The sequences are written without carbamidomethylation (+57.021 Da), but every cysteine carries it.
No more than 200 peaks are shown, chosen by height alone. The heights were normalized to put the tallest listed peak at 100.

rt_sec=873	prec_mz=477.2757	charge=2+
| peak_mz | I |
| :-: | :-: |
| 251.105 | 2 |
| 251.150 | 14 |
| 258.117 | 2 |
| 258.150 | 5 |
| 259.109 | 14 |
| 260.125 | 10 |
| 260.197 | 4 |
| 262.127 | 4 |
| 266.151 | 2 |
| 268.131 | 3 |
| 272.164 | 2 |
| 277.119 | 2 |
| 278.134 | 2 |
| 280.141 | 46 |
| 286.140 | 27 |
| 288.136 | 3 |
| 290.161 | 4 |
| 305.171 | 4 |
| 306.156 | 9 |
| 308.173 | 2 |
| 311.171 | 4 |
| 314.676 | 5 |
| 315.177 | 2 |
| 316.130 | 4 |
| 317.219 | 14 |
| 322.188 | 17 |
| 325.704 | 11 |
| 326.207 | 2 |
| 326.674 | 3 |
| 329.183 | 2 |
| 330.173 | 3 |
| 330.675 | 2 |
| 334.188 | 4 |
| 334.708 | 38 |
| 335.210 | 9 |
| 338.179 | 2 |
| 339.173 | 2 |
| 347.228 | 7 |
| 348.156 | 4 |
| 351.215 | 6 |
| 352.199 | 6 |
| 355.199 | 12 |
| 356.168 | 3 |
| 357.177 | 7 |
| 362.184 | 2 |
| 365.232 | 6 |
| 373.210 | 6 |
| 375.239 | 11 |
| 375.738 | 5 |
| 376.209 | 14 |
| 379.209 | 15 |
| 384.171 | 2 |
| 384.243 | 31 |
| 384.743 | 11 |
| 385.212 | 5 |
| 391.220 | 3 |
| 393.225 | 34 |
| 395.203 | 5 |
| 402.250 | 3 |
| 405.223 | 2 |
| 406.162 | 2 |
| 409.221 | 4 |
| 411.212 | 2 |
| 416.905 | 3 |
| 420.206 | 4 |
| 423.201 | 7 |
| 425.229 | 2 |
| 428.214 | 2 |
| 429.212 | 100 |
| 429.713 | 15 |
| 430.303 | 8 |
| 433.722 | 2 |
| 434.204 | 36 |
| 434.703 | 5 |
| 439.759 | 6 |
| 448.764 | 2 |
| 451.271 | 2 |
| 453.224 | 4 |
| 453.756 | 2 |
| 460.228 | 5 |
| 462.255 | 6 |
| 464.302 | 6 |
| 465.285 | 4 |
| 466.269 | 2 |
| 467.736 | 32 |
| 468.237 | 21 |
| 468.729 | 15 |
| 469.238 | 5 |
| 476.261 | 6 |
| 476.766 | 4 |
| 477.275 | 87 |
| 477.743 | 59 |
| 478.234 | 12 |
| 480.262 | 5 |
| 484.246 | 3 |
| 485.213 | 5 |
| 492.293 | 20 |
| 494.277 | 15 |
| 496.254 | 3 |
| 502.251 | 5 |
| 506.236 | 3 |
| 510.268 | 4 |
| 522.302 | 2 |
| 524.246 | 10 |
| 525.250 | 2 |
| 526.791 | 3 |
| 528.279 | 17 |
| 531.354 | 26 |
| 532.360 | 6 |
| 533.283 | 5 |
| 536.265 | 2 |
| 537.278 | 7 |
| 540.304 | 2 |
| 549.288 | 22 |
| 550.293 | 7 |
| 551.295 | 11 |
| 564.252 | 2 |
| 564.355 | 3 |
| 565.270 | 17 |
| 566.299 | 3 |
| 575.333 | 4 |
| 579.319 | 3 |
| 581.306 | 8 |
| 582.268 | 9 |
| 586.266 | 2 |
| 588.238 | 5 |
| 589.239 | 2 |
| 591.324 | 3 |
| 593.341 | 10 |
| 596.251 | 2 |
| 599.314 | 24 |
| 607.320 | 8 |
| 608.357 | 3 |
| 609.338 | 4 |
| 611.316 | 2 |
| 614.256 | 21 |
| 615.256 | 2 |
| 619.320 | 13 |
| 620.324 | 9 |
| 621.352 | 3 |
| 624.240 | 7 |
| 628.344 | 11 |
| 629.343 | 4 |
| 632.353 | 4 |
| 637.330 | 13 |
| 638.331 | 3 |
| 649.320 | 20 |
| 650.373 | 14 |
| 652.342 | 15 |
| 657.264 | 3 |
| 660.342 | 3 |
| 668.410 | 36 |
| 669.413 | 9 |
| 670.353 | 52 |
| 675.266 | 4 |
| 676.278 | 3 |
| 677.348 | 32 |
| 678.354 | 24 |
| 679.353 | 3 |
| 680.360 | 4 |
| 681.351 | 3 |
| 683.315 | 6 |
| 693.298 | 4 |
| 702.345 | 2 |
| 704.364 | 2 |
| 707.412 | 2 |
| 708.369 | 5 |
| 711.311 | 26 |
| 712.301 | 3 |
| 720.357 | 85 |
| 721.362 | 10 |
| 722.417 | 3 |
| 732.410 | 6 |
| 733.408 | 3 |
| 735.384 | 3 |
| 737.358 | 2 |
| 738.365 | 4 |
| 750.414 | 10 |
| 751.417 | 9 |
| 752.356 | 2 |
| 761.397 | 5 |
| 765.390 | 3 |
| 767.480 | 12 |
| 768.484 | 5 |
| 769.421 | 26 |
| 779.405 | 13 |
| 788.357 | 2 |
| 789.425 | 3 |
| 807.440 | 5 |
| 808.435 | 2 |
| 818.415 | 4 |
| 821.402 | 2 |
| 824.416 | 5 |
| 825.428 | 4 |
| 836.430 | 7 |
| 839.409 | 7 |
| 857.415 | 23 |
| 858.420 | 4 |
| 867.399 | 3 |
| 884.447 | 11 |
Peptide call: GEVHTLLGK
Est. probability: 99%
Calculated mass: 952.5342 Da
Precursor mass error: +2.8 ppm
Bond coverage: 8 of 8
Source protein: Cell shape determination protein CcmA (MXAN_7475, Q1CVJ5)
Annotated peaks:
  268.131 b3-H2O
  286.140 b3
  317.219 y3
  325.704 y6-H2O^2+
  326.207 y6-H2O^2+ isotope
  334.188 int HTL-H2O
  334.708 y6^2+
  335.210 y6^2+ isotope
  352.199 int HTL
  375.239 y7-H2O^2+
  375.738 y7-H2O^2+ isotope
  384.243 y7^2+
  384.743 y7^2+ isotope
  395.203 a4
  423.201 b4
  430.303 y4
  439.759 y8-H2O^2+
  448.764 y8^2+
  465.285 int HTLL
  477.275 prec^2+
  496.254 a5
  506.236 b5-H2O
  524.246 b5
  525.250 b5 isotope
  531.354 y5
  532.360 y5 isotope
  609.338 a6
  619.320 b6-H2O
  620.324 b6-H2O isotope
  637.330 b6
  638.331 b6 isotope
  668.410 y6
  669.413 y6 isotope
  722.417 a7
  732.410 b7-H2O
  733.408 b7-H2O isotope
  750.414 b7
  751.417 b7 isotope
  767.480 y7
  768.484 y7 isotope
  789.425 b8-H2O
  807.440 b8

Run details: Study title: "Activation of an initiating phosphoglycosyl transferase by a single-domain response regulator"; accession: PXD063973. Sample from Myxococcus xanthus DK 1622. Recorded for this sample: strain: DK1622 background; material: cells. The digest was prepared with trypsin. These are HCD spectra acquired on Orbitrap Exploris 480.